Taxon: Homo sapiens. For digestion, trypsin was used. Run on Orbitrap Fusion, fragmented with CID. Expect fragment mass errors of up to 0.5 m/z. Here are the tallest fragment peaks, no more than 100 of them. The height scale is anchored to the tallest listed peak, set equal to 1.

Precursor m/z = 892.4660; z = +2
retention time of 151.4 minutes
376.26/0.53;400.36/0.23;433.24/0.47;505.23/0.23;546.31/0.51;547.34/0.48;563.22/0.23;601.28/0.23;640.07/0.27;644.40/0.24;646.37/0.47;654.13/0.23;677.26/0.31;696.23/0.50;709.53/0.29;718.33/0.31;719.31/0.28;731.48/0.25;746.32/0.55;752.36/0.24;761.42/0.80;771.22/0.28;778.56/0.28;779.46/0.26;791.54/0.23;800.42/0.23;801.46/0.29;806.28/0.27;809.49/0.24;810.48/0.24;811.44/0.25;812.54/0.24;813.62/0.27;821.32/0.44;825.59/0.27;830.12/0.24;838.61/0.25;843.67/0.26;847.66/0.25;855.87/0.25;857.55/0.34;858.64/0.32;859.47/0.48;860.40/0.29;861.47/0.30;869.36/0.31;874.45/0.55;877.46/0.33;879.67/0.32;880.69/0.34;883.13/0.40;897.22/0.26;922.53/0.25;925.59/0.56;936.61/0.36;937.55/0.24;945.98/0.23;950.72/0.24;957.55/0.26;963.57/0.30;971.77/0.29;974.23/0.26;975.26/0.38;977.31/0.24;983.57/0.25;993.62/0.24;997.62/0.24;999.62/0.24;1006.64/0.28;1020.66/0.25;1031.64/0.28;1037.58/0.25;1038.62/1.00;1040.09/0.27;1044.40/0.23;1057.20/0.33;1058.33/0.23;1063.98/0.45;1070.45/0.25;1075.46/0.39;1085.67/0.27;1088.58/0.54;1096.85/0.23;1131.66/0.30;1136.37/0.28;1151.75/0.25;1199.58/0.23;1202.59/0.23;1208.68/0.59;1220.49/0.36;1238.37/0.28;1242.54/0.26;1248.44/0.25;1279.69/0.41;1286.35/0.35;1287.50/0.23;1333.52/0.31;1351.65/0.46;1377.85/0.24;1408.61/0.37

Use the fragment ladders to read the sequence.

In neutral form, the 2+ precursor at m/z 892.4660 has a mass of 1782.917 Da.

Stepping through the y ions from the C-terminus, beginning from water plus a proton (19.018):
y1 376.26: +357.24 = K(+229.16)
y2 433.24: +56.98 = G
y3 546.31: +113.07 = L/I
y4 709.53: +163.22 = Y
y5 810.48: +100.95 = T
y6 925.59: +115.11 = D
y7 1038.62: +113.03 = L/I
y8 1151.75: +113.13 = L/I
y9 1208.68: +56.93 = G
y10 1279.69: +71.01 = A
What is left from the last y ion to MH+: 504.23 = possibly F + K(+229.16), or K(+229.16) + M(+15.99)

Reading the b ions from the N-terminus, with a proton (1.007) as the start:
b? 505.23: +504.22 = possibly F + K(+229.16), or K(+229.16) + M(+15.99)
b? 746.32: +241.09 = possibly L/I + Q
b? 859.47: +113.15 = L/I
b? 1075.46: +215.99 = possibly D + T, or E + S
b? 1351.65: +276.19 = possibly E + F, or E + M(+15.99), or L/I + Y
b? 1408.61: +56.96 = G
MH+ - H2O - last b ion: 357.30 = K(+229.16)

So far the sequence reads [504.22 Da]AGLLDTYLGK(tmt), with masses in place of the unread parts. L = Leu or Ile.

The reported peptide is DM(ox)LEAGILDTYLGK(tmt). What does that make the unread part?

The gap of 504.22 is DM(ox)LE, calculated 504.189.
Whole peptide: calculated 1782.928 Da, measured 1782.917.

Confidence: 99%
Ion assignments:
| m/z | ion |
|---|---|
| 1038.62 | y7 |
| 761.42 | y12++ |
| 1208.68 | y9 |
| 925.59 | y6 |
| 746.32 | b7 |
| 376.26 | y1 |
| 546.31 | y3 |
| 859.47 | b8 |
| 433.24 | y2 |
| 1351.65 | b12 |
| 1279.69 | y10 |
| 1075.46 | b10 |
| 1408.61 | b13 |
| 1220.49 | b11-H2O |
| 709.53 | y4 |
| 860.40 | b8 isotope |
| 1151.75 | y8 |
| 810.48 | y5 |
| 505.23 | b4 |